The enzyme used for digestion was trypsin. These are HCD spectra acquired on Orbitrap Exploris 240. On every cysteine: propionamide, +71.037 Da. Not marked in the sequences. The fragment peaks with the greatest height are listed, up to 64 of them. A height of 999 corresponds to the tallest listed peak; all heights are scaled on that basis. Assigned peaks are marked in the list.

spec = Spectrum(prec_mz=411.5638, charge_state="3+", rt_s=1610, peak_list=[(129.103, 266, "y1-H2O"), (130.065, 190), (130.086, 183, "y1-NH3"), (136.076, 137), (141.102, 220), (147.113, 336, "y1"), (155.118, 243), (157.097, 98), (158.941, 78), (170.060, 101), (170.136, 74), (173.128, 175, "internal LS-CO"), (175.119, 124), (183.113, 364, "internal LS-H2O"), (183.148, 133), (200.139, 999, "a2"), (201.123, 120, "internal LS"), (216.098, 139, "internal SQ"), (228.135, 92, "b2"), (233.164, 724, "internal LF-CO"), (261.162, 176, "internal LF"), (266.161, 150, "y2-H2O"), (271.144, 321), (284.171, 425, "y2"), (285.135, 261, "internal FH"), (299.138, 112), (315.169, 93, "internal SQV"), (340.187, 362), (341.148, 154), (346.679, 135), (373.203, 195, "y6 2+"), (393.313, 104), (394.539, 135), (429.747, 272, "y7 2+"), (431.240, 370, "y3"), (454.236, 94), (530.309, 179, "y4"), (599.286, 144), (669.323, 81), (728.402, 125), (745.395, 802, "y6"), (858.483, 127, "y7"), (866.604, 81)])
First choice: NLFLSQVFHK
Match probability: 99%
Modified residues: none
Molecular formula: C59H89N15O14
Error: -1.4 ppm
Matched intensity: 67%
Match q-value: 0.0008
Order not shown by the fragments: N1-L2, S5-Q6